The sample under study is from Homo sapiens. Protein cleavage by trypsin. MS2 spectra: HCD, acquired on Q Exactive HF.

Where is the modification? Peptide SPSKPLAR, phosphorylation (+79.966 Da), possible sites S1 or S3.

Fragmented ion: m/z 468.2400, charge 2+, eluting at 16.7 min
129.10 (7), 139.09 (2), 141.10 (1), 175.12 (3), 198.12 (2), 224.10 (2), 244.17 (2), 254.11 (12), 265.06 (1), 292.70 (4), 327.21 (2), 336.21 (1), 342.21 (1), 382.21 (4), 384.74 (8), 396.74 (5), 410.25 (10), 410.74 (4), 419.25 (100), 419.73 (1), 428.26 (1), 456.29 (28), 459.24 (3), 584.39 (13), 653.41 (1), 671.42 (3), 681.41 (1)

So it is S1: S[Phospho]PSKPLAR. With the modification on S1 there is a fit to y6²⁺ at 336.21, y7²⁺ at 384.74 and y6 at 671.42; with it on S3 there is not.

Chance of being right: 99%
Fragment assignments: precursor-H3PO4²⁺ 419.25, y4 456.29, y5 584.39, b3-H3PO4 254.11, y7²⁺ 384.74, y5²⁺ 292.70, b4-H3PO4 382.21, precursor-H2O²⁺ 459.24, y1 175.12, y6 671.42, y6-H2O²⁺ 327.21, y3-NH3 342.21, y6²⁺ 336.21, y6-H2O 653.41, b2 265.06